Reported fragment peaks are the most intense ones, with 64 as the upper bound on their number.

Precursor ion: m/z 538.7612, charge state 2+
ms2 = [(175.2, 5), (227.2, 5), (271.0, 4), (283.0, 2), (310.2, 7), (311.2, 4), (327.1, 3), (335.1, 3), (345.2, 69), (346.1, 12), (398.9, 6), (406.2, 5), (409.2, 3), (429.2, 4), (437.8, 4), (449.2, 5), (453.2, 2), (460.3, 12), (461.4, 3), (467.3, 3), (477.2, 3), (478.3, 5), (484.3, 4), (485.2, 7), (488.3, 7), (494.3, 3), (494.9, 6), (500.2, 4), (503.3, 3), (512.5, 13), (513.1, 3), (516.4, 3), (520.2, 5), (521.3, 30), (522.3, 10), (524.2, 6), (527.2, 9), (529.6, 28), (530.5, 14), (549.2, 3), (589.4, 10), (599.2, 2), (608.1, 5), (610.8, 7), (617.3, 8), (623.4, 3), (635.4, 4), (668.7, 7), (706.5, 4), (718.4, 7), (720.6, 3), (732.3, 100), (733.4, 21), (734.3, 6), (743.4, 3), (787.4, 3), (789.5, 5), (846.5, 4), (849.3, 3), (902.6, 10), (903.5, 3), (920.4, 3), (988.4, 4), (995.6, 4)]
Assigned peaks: y3 345.2, y4 460.3, y5 589.4, y6 718.4, y7^2+ 437.8, b4 488.3, b5 617.3, b6 732.3, b7 789.5, b8 902.6, prec-H2O^2+ 529.6, y4 isotope 461.4, b6 isotope 733.4, b8 isotope 903.5
Call: AMREEN[+0.9840]GLR
Assignment confidence: 99%
Mods: deamidation on N6
Molecular formula: C42H73N15O16S
Share of listed intensity explained: 52%
Bonds covered: 7 of 8
Precursor neutral mass: 1075.508 Da
Order taken from the database: A1-M2

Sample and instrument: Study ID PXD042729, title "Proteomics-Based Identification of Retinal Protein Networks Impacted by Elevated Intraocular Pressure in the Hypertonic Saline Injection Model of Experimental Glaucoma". Sample origin: Rattus norvegicus. Experimental condition: strain: Brown Norway; material: retina; health: ocular hypertension; treatment: hypertonic saline episcleral vein injection; time: 3 weeks after ocular hypertension. The peptides come from proteins digested with trypsin. Measured on LTQ Orbitrap Velos. Fragment tolerance: 0.5 m/z.